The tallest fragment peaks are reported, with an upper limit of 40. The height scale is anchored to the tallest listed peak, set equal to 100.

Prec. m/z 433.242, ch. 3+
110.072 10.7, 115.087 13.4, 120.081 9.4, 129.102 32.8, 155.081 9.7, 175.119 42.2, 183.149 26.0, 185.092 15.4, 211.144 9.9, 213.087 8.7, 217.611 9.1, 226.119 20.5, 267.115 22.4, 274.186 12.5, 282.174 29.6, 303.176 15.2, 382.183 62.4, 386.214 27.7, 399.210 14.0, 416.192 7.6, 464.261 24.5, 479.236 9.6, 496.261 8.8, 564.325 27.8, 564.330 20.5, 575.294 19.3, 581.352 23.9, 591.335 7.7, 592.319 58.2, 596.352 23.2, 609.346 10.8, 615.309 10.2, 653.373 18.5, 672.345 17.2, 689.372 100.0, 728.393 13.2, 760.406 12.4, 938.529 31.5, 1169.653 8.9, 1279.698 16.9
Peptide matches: {"QNRPIPQW(kyn)VR": "90%"}
Elemental formula: C57H92N20O15
Monoisotopic mass: 1296.7051 Da
Share of listed intensity explained: 56%
Bonds covered: 8 of 9
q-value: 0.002
From protein: Large ribosomal subunit protein eL39 (RpL39, Q962S4)
Residues: 19-28
Protein's organism: Spodoptera frugiperda
Order taken from the database: N2-R3
Labelled peaks:
y5: 689.372
b3-NH3: 382.183
y4: 592.319
y1: 175.119
int. PI-CO: 183.149
y3: 464.261
a5: 581.352
int. PQ: 226.119
y4-NH3: 575.294
y5-NH3: 672.345
b3: 399.210
y2: 274.186
b5: 609.346
int. PI: 211.144
b4-NH3: 479.236
y9: 1169.653
b4: 496.261
b5-H2O: 591.335
int. PQW(kyn): 416.192

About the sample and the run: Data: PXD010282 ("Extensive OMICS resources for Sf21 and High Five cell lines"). Species in the dataset: Spodoptera frugiperda and Trichoplusia ni. Sample conditions: strain: Sf21; material: cells; extract: tryptic peptides, high pH reversed-phase prefractionated; method: MaxQuant Andromeda peak list, HCD FTMS. The proteins underwent trypsin digestion. The peak lists were processed by MaxQuant, which moves fragments of known charge to their 1+ m/z.